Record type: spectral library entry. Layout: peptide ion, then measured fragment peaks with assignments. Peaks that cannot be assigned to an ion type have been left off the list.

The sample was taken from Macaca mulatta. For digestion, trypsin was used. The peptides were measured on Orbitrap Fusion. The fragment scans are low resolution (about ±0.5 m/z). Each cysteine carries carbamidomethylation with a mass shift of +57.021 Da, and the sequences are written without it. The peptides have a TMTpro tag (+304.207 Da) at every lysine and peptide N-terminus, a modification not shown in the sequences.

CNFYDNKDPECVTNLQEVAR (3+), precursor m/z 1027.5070
	775.90; 8 b7++
	829.43; 3 y7
	833.37; 97 b8++
	889.42; 3 b4
	930.46; 5 y8
	931.35; 3 y8 iso1
	946.40; 4 b10++
	1004.36; 22 b5
	1005.31; 9 b5 iso1
	1039.47; 14 y15++
	1096.62; 2 y16++
	1189.51; 8 y10
	1190.53; 3 y10 iso1
	1415.65; 100 y12
	1416.64; 77 y12 iso1
	1418.13; 3 b18++
	1530.62; 4 y13
	1531.58; 4 y13 iso1
	1665.74; 3 b8
Estimated confidence: very high